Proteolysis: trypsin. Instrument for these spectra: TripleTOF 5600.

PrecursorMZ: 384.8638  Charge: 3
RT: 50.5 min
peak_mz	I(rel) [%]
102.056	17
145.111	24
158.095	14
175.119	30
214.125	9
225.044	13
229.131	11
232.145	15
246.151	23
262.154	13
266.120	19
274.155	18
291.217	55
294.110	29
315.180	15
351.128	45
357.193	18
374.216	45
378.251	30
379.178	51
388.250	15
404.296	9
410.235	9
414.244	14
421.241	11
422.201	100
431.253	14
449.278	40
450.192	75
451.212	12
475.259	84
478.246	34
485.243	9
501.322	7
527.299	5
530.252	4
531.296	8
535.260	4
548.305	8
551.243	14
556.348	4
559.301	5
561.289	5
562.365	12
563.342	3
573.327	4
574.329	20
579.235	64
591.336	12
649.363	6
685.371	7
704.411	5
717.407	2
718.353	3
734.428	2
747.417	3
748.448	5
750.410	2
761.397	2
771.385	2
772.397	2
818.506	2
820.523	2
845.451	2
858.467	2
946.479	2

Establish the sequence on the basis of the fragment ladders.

The precursor sits at m/z 384.8638 with charge 3+, so the neutral mass is 1151.570 Da.

Series: y; read from: C-terminus; start: water plus a proton (19.018):
y1 175.119: +156.101 = R
y2 246.151: +71.032 = A
y3 374.216: +128.065 = Q
y4 475.259: +101.043 = T
y5 574.329: +99.070 = V
From the last y ion up to MH+: 578.25 = a gap that this step does not resolve

For the b series, read from the N-terminus and start from a proton (1.007):
b1 294.110: +293.103 = C(+45.99) with the terminal +144.10
b2 351.128: +57.018 = G
b3 450.192: +99.064 = V
b4 579.235: +129.043 = E

Calculated mass 1151.555 Da; matched peptide (+144.10)-C(+45.99)GVEVTQAR.

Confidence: strong
Fragment annotation: {"y1": 175.119, "y2": 246.151, "y3": 374.216, "y4": 475.259, "y5": 574.329, "b1": 294.110, "b2": 351.128, "b3": 450.192, "b4": 579.235, "y1-17": 158.095, "y2-17": 229.131, "y3-17": 357.193, "y6-18": 685.371, "a3": 422.201, "a4": 551.243, "parent-17^3": 379.178, "imm E": 102.056}